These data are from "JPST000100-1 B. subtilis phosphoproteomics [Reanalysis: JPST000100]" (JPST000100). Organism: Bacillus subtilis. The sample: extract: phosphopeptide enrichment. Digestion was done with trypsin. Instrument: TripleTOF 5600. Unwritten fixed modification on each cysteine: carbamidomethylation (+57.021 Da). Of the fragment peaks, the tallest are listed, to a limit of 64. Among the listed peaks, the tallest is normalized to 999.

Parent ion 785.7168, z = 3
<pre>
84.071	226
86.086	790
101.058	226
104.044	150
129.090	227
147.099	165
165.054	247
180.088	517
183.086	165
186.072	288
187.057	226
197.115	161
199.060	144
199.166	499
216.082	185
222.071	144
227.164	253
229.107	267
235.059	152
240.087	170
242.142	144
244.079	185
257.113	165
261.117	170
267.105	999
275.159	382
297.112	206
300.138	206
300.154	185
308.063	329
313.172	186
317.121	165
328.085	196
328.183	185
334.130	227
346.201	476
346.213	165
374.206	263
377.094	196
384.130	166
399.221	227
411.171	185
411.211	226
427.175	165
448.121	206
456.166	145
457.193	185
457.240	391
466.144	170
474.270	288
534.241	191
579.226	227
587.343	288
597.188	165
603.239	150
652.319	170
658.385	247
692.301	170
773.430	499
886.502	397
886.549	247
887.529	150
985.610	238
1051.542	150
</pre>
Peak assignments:
| m/z | ion |
|---|---|
| 773.430 | y8 |
| 886.502 | y9 |
| 457.240 | y5-NH3 |
| 474.270 | y5 |
| 587.343 | y6 |
| 374.206 | b3 |
| 658.385 | y7 |
| 534.241 | b4 |
| 692.301 | b6 |
| 346.213 | y4 |
Best match: IIM(ox)CSAMGQQSM(ox)VIDAIQAGAK (moderate); alternatively IIM(ox)CSAM(ox)GQQSMVIDAIQAGAK (very weak)
From protein: Chemotaxis protein CheY (cheY, P24072)